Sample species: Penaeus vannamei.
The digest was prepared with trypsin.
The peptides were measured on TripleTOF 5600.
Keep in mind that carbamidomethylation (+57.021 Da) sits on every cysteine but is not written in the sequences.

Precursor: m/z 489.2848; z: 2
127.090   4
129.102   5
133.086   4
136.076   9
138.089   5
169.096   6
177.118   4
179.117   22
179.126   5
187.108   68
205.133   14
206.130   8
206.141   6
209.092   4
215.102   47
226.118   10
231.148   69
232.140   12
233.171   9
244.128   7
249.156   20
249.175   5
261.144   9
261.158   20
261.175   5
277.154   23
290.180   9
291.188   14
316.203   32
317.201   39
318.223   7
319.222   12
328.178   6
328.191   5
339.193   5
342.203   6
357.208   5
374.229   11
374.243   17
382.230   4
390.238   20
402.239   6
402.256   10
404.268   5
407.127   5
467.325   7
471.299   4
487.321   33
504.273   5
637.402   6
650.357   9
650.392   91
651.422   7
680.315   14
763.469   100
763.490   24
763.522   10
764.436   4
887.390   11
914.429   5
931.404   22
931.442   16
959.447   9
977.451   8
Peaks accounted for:
261.158,y2 +NK
374.243,y3 +L
487.321,y4 +L
650.392,y5 +Y
763.469,y6 +L
215.102,b2 +DV
328.191,b3 +L
129.102,y1-18
244.128,y2-17
357.208,y3-17
187.108,a2
390.238,internal LYL
136.076,imm(Y)
Top candidate: DVLYLLNK
Confidence in the match: 0.98
Other possibilities: nothing close
Chemical formula: C46H76N10O13 | Theoretical neutral mass: 976.5593 Da | Bonds covered: 5 of 7 | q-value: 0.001 | Measured neutral mass: 976.555 Da